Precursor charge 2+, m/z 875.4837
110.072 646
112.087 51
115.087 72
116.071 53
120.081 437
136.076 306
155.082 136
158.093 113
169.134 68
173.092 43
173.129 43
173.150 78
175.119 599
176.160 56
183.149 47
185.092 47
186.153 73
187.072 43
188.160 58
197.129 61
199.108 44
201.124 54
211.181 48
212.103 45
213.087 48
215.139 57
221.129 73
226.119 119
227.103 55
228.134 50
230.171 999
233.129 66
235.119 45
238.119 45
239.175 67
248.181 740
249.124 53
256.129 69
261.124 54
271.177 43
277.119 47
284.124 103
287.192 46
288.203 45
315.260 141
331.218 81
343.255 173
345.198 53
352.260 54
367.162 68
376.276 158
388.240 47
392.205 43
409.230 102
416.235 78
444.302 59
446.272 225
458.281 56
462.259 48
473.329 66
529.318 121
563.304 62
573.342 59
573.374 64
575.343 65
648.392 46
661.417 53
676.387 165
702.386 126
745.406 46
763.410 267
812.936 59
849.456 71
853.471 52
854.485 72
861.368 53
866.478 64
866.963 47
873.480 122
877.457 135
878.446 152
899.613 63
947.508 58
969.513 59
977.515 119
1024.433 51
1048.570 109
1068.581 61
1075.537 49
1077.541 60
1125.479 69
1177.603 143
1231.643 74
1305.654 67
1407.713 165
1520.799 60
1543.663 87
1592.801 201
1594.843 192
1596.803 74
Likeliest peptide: (+229.16)-LTEEFQAELATLR
Reliability: 0.99
Modified residues: a TMT 6/10/11-plex tag on the N-terminus
Monoisotopic mass: 1748.9512 Da
Cleavages seen: 9 of 12
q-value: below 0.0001
Precursor neutral mass: 1748.953 Da
Explained peaks: 112.087 -> imm. R-17, 120.081 -> imm. F, 158.093 -> y1-17, 175.119 -> y1, 230.171 -> cleaved tag, 271.177 -> y2-17, 288.203 -> y2, 315.260 -> a1, 343.255 -> b1, 444.302 -> b2, 573.342 -> b3, 573.374 -> y5, 702.386 -> b4, 849.456 -> b5, 866.478 -> precursor-18^2, 866.963 -> precursor-17^2, 977.515 -> b6, 1177.603 -> b8, 1407.713 -> y12
Apparently also in the isolation window: (+229.16)-GEFLSDAQLDALSR, charge 2, m/z 875.96; its peaks: 416.235 -> b2, 446.272 -> y4, 563.304 -> b3, 676.387 -> b4, 873.480 -> y8, 878.446 -> b6, 1075.537 -> y10, 1077.541 -> b8, 1305.654 -> b10

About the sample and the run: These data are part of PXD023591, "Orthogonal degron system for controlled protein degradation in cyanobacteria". The sample is from Synechococcus elongatus PCC 7942 = FACHB-805. Experimental condition: strain: PCC 7942; method: TMT labelling, nanoLC-MS/MS Q Exactive HF-X, HCD DDA; mixed conditions: uninduced, 2 h induced, 4 h induced degron system (3 replicates each). Digestion: trypsin.